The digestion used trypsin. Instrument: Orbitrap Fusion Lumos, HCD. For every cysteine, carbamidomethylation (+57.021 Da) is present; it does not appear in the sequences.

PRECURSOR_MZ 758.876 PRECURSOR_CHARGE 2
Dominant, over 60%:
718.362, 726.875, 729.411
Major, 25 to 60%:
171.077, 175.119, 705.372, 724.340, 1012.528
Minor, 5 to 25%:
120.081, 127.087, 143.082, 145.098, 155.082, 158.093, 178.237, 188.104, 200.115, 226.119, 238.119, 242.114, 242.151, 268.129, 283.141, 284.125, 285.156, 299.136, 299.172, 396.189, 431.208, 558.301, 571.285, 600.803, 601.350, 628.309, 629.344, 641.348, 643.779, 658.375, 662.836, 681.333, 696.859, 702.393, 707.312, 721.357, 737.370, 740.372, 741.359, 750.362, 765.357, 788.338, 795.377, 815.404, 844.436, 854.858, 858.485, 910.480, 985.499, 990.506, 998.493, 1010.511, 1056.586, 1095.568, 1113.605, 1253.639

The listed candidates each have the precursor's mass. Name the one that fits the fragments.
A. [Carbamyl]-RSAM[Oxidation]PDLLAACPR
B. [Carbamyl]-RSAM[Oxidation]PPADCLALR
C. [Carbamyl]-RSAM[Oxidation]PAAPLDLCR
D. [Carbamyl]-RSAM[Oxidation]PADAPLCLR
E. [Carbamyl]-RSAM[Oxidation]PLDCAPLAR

Answer: D
b and y ions with a match: 3 for A, 3 for B, 4 for C, 7 for D and 3 for E.

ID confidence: fairly high
Annotated peaks: y_1-NH3 at 158.093, y_1 at 175.119, b_1 at 200.115, int PAD at 284.125, y_3-NH3 at 431.208, y_10-H2O²⁺ at 571.285, y_5-NH3 at 641.348, y_5 at 658.375, b_7-CH4SO at 724.340, precursor-CH4SO²⁺ at 726.875, y_6 at 729.411, precursor-NH3²⁺ at 750.362, b_7 at 788.338, b_8-CH4SO at 795.377, y_7 at 844.436, y_9 at 1012.528, y_10-CH4SO at 1095.568, y_12-CH4SO at 1253.639